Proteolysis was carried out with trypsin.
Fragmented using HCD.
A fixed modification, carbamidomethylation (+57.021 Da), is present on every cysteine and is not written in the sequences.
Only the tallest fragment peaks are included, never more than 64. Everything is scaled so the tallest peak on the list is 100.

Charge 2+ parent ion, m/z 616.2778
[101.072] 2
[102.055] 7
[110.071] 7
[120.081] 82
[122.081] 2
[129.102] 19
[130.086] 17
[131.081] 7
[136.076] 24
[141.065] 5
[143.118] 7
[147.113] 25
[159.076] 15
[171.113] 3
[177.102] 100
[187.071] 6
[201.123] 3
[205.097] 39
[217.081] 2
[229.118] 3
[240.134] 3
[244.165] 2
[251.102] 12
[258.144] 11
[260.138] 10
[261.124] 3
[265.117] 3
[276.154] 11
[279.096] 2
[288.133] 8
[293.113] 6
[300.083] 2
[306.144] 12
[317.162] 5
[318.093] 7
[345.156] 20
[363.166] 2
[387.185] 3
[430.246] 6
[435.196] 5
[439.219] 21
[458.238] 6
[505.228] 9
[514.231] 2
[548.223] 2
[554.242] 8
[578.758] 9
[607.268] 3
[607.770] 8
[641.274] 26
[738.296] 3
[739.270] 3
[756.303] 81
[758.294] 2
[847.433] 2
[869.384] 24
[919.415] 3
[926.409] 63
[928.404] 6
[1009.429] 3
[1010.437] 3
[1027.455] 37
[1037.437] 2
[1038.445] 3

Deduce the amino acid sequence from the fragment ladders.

A precursor at m/z 616.2778 with charge 2+ means a neutral mass of 1230.541 Da.

Reading the y ions from the C-terminus, with water plus a proton (19.018) as the start:
y1 147.113: +128.095 = K
y2 276.154: +129.041 = E
y3 439.219: +163.065 = Y
y4 554.242: +115.023 = D
y5 641.274: +87.032 = S
y6 756.303: +115.029 = D
y7 869.384: +113.081 = L/I
y8 926.409: +57.025 = G
y9 1027.455: +101.046 = T
MH+ minus the last y ion: 204.09 = a gap that could be F + G

In the b series, reading runs from the N-terminus and begins at a proton (1.007):
b2 205.097: +204.090 = a gap that could be F + G
b3 306.144: +101.047 = T
b4 363.166: +57.022 = G

So far the sequence reads {204.090}TGLDSDYEK, with masses in place of the unread parts. Mass does not tell L from I, so L stands for either.

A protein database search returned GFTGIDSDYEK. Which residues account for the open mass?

GF accounts for the 204.090 gap (calc. 204.090).
The whole peptide comes to 1230.540 Da, against 1230.541 measured.

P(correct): 99%
Peak annotations: 147.11 is y1; 276.15 is y2; 439.22 is y3; 554.24 is y4; 641.27 is y5; 756.30 is y6; 869.38 is y7; 435.20 is y7 2+; 926.41 is y8; 1027.46 is y9; 514.23 is y9 2+; 205.10 is b2; 306.14 is b3; 363.17 is b4; 129.10 is y1-H2O; 130.09 is y1-NH3; 258.14 is y2-H2O; 738.30 is y6-H2O; 739.27 is y6-NH3; 1010.44 is y9-NH3; 505.23 is y9-H2O 2+; 578.76 is y10-H2O 2+; 288.13 is b3-H2O; 345.16 is b4-H2O; 458.24 is b5-H2O; 177.10 is a2; 607.27 is p-H2O 2+; 607.77 is p-NH3 2+; 131.08 is internal TG-CO; 141.07 is internal TG-H2O; 143.12 is internal GI-CO; 159.08 is internal TG; 171.11 is internal GI; 201.12 is internal ID-CO; 229.12 is internal ID; 251.10 is internal DY-CO; 265.12 is internal YE-CO; 279.10 is internal DY; 293.11 is internal YE; 300.08 is internal DSD-H2O; 318.09 is internal DSD; 387.19 is internal TGID; 102.06 is immonium E; 120.08 is immonium F; 136.08 is immonium Y